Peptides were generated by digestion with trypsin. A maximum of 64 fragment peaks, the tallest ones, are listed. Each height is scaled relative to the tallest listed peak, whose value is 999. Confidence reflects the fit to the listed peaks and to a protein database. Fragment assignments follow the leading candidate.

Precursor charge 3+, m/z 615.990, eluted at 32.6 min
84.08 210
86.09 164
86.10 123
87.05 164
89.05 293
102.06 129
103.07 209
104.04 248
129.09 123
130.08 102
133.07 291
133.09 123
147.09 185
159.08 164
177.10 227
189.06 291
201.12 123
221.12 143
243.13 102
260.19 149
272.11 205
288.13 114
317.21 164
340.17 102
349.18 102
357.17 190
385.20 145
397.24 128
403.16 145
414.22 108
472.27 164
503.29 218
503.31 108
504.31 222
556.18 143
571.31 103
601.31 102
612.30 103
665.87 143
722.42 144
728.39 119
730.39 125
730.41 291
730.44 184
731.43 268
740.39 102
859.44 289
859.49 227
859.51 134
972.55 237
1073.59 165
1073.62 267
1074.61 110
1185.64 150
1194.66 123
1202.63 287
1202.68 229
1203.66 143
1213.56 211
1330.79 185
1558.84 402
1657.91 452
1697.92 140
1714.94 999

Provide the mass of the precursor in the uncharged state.
1844.948 Da = 3 × (m/z − 1.00728).

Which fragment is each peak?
{"immonium L/I": 86.10, "b3": 288.13, "int. GVDI": 385.20, "b4": 403.16, "y4": 503.29, "y11 2+": 665.87, "y12 2+": 722.42, "y6": 730.44, "y8": 972.55, "y9": 1073.59, "y10-NH3": 1185.64, "y10": 1202.63, "b11-NH3": 1213.56, "y13": 1558.84, "y14": 1657.91, "y15-NH3": 1697.92, "y15": 1714.94}

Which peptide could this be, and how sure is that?
#1 MGVDIKETLENLWGLK (99%)

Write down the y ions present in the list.
y4, y6, y8, y9, y10, y11, y12, y13, y14 and y15.